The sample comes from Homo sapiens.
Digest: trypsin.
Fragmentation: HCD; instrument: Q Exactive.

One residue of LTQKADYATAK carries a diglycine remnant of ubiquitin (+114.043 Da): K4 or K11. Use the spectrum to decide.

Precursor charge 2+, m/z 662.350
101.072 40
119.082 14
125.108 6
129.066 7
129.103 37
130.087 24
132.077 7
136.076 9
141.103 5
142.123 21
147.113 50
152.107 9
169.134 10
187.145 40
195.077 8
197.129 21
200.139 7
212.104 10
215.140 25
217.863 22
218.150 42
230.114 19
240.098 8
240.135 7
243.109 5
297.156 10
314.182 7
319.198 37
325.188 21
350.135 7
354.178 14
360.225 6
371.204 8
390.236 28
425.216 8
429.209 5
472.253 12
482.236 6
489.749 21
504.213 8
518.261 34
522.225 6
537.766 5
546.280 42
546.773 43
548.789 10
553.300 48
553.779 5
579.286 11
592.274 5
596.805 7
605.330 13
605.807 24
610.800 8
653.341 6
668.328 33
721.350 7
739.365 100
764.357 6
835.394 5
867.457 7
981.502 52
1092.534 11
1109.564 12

Assigned site K4: LTQK[+114.0429]ADYATAK. Judged by y1 at 147.113, y5 at 553.300 and y7 at 739.365, the fit is to K4 and not to K11.

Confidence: secure
Fragment matches: imm. Q 101.07, y1-H2O 129.10, y1-NH3 130.09, imm. Y 136.08, y1 147.11, a2 187.15, b2-H2O 197.13, y2-H2O 200.14, internal TQ-H2O 212.10, b2 215.14, y2 218.15, internal TQ 230.11, internal K[+114.0429]A 314.18, y3 319.20, b3-H2O 325.19, internal ADY 350.14, internal QK[+114.0429] 371.20, y4 390.24, internal K[+114.0429]AD 429.21, internal TQK[+114.0429] 472.25, y9-H2O^2 546.28, y9-NH3^2 546.77, y5 553.30, b9^2 553.78, internal K[+114.0429]ADY 592.27, y10-H2O^2 596.81, y10^2 605.81, p-H2O^2 653.34, y6 668.33, y7-H2O 721.35, y7 739.37, y8 981.50, y9-NH3 1092.53, y9 1109.56